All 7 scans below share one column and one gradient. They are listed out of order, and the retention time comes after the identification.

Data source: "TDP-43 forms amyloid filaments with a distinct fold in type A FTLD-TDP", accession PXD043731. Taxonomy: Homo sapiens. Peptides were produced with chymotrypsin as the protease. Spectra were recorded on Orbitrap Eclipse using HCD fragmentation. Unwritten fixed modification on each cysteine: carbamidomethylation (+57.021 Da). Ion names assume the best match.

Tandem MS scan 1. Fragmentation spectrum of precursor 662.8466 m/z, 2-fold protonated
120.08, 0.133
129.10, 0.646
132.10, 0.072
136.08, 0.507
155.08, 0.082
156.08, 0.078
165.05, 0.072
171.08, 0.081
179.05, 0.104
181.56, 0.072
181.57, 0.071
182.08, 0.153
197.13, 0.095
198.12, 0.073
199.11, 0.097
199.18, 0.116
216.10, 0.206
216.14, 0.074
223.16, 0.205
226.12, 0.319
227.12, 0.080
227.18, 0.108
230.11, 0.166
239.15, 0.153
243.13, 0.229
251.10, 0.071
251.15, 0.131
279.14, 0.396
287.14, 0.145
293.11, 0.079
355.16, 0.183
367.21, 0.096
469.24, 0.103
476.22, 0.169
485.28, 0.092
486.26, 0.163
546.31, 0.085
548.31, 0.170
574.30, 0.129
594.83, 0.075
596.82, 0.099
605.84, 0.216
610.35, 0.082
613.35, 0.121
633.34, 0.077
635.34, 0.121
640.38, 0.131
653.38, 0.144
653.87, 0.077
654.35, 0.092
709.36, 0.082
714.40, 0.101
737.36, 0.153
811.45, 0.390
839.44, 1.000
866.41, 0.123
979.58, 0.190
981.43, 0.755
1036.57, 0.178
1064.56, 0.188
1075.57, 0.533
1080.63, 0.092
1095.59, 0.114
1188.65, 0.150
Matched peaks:
132.10,y_1
486.26,y_4
1095.59,y_10
230.11,b_2
485.28,b_4
613.35,b_6
839.44,b_8
1064.56,b_10
243.13,y_2-H2O
469.24,y_4-NH3
811.45,a_8
1036.57,a_10
654.35,p-NH3^2
Possible identities:
1. TQVRAGPEPQEL (prob. 99%)
Recorded at 36.8 min

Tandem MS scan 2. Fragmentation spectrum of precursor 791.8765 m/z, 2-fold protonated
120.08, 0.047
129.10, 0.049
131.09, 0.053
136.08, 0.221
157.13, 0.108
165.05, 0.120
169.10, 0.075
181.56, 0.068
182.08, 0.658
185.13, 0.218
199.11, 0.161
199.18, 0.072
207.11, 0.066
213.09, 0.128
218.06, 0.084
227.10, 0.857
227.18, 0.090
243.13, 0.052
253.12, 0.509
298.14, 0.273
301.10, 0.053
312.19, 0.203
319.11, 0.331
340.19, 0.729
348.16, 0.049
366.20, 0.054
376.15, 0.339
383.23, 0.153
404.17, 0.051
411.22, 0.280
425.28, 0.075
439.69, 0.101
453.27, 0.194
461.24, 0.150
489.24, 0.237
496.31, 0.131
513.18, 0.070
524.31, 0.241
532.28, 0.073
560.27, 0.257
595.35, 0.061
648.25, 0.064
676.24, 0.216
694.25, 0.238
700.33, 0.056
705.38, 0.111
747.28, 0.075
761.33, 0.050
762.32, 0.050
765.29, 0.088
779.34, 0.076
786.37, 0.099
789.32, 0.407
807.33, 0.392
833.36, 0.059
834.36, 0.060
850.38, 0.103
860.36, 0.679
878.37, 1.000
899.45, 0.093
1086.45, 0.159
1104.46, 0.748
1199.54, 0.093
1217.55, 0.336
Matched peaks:
182.08,y_1
253.12,y_2
366.20,y_3
705.38,y_6
218.06,b_2
319.11,b_3
694.25,b_6
807.33,b_7
878.37,b_8
1104.46,b_10
1217.55,b_11
301.10,b_3-H2O
513.18,b_5-H2O
676.24,b_6-H2O
789.32,b_7-H2O
860.36,b_8-H2O
1086.45,b_10-H2O
1199.54,b_11-H2O
779.34,a_7
850.38,a_8
157.13,internal-IA-CO
169.10,internal-AP
185.13,internal-IA
199.11,internal-TP
199.18,internal-II-CO
213.09,internal-PD
227.10,internal-PE
227.18,internal-II
243.13,internal-EI
298.14,internal-APE
340.19,internal-PEI
376.15,internal-PDY
411.22,internal-IAPE
453.27,internal-PEII
489.24,internal-PDYI
524.31,internal-PEIIA
560.27,internal-PDYIA
136.08,imm Y
Possible identities:
1. CGTPDYIAPEIIAY (prob. 99%)
Recorded at 101.4 min

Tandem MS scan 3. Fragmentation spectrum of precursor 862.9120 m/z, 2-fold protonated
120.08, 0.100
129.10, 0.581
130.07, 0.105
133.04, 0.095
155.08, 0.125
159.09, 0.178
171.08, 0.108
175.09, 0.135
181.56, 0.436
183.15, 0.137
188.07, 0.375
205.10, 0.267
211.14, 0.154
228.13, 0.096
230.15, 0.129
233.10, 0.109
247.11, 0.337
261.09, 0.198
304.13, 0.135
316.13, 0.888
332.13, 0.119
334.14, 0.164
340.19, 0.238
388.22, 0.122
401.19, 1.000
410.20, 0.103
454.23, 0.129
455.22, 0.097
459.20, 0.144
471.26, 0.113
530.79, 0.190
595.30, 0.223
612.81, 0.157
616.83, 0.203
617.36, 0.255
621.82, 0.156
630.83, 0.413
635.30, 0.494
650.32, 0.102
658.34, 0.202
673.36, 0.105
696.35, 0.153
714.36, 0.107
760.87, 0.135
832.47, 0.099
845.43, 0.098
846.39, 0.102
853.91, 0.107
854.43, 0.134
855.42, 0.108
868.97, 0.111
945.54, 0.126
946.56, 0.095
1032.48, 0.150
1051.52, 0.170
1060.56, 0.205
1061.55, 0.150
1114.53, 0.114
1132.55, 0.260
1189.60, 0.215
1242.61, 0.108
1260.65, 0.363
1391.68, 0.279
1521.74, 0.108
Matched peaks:
205.10,y_1
334.14,y_2
230.15,b_2
388.22,b_4
617.36,b_6
832.47,b_9
945.54,b_10
1060.56,b_11
530.79,b_11^2
1189.60,b_12
595.30,b_12^2
1260.65,b_13
630.83,b_13^2
1391.68,b_14
696.35,b_14^2
760.87,b_15^2
316.13,y_2-H2O
471.26,b_5-H2O
1242.61,b_13-H2O
621.82,b_13-H2O^2
853.91,p-H2O^2
332.13,internal-EAM
159.09,imm W
Possible identities:
1. KTSATKGTGLDEAMEW (prob. 99%)
Recorded at 61.3 min

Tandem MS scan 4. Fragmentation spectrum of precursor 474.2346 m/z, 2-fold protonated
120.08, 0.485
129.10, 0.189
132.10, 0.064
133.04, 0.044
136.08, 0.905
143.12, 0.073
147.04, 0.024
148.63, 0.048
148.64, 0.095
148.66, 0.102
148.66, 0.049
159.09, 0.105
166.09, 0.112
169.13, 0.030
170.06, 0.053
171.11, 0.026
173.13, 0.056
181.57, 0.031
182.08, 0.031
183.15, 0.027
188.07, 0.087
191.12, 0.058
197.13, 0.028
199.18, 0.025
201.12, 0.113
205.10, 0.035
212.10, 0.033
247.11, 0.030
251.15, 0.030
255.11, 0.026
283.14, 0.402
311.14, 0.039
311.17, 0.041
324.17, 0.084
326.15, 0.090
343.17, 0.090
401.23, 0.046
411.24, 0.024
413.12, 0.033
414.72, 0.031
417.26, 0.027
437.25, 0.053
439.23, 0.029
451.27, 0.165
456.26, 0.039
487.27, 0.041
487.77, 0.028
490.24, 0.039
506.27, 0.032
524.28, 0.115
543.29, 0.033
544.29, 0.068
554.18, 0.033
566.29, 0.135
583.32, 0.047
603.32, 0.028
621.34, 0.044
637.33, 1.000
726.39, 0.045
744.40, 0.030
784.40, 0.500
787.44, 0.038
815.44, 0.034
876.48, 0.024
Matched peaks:
182.08,y_1
451.27,y_3
566.29,y_4
637.33,y_5
784.40,y_6
311.14,b_2
283.14,a_2
343.17,internal-ADR
456.26,internal-ADRL
490.24,internal-FADR
120.08,imm F
136.08,imm Y
Possible identities:
1. YFADRLY (prob. 99%)
Recorded at 58.5 min

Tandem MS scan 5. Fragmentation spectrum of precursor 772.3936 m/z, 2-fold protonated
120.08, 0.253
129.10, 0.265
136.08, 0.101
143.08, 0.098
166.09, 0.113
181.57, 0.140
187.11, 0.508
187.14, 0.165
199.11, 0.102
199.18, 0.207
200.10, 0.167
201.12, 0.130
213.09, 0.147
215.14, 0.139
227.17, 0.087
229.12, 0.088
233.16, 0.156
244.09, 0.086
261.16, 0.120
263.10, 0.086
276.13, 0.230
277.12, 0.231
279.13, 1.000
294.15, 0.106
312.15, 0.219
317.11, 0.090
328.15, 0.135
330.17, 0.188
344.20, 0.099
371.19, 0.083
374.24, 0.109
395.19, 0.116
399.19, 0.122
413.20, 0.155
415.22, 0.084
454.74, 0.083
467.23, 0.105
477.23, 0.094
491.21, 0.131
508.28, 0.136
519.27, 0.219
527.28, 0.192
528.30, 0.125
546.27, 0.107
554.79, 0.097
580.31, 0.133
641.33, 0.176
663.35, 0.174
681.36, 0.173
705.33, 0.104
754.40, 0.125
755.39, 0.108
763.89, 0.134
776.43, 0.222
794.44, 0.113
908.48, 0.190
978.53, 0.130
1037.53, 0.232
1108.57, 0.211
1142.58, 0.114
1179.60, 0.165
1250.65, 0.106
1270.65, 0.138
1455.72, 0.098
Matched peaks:
166.09,y_1
294.15,y_2
201.12,b_2
467.23,b_4
580.31,b_5
681.36,b_6
794.44,b_7
908.48,b_8
454.74,b_8^2
1037.53,b_9
519.27,b_9^2
1108.57,b_10
554.79,b_10^2
1179.60,b_11
1250.65,b_12
276.13,y_2-H2O
277.12,y_2-NH3
663.35,b_6-H2O
776.43,b_7-H2O
546.27,b_10-NH3^2
120.08,imm F
Possible identities:
1. SLHELTINEAAAQF (prob. 99%)
Recorded at 86.4 min

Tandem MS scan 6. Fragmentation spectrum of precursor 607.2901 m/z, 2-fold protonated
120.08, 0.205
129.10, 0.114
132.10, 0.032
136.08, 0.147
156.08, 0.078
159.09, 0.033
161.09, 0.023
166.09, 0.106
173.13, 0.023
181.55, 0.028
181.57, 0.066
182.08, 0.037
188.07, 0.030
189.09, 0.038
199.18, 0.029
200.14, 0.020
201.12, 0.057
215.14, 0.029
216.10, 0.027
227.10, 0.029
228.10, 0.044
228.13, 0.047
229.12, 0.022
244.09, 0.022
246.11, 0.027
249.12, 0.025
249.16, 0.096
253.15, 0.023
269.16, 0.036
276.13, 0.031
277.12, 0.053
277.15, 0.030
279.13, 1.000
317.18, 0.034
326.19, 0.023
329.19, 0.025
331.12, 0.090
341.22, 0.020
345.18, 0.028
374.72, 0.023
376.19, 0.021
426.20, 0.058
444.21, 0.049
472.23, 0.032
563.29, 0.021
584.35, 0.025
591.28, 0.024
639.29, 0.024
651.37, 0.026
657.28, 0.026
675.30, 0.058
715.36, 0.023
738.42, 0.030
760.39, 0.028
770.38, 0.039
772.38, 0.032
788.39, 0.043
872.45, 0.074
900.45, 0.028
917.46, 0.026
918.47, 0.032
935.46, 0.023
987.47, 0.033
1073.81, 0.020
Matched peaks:
182.08,y_1
279.13,y_2
426.20,y_3
189.09,b_2
246.11,b_3
345.18,b_4
675.30,b_7
788.39,b_8
935.46,b_9
228.10,b_3-H2O
657.28,b_7-H2O
770.38,b_8-H2O
161.09,a_2
317.18,a_4
760.39,a_8
201.12,internal-DL-CO
216.10,internal-SQ
229.12,internal-DL
244.09,internal-QD
331.12,internal-SQD
376.19,internal-DLF
444.21,internal-SQDL
120.08,imm F
136.08,imm Y
Possible identities:
1. STGVSQDLFPY (prob. 99%)
Recorded at 88.5 min

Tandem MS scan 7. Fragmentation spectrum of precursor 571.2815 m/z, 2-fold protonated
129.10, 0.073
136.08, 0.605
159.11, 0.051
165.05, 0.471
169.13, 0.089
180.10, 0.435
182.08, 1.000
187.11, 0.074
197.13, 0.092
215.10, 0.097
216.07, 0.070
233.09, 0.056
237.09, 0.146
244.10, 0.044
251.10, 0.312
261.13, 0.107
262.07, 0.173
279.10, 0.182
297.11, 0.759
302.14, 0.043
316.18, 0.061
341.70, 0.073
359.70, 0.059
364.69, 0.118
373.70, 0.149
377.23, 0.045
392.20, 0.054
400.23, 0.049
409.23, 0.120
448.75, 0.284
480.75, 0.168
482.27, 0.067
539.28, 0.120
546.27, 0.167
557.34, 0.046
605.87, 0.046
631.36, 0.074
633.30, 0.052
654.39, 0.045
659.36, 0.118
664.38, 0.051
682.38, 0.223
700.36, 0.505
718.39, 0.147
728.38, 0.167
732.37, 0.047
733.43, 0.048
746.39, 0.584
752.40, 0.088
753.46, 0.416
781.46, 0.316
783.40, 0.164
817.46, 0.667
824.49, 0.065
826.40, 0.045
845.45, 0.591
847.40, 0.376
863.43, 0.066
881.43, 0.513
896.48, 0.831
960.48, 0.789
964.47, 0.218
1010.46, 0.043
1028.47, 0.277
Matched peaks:
182.08,y_1
297.11,y_2
752.40,y_6
881.43,y_7
1028.47,y_8
261.13,b_2
546.27,b_4
659.36,b_5
746.39,b_6
373.70,b_6^2
845.45,b_7
960.48,b_8
480.75,b_8^2
279.10,y_2-H2O
863.43,y_7-H2O
964.47,y_8-CH4SO
1010.46,y_8-H2O
197.13,b_2-CH4SO
482.27,b_4-CH4SO
682.38,b_6-CH4SO
728.38,b_6-H2O
364.69,b_6-H2O^2
781.46,b_7-CH4SO
896.48,b_8-CH4SO
631.36,a_5
817.46,a_7
539.28,p-CH4SO^2
159.11,internal-SV-CO
187.11,internal-SV
215.10,internal-VD
302.14,internal-SVD
136.08,imm Y
Possible identities:
1. LM(+15.99)ERLSVDY (prob. 99%)
Recorded at 51.4 min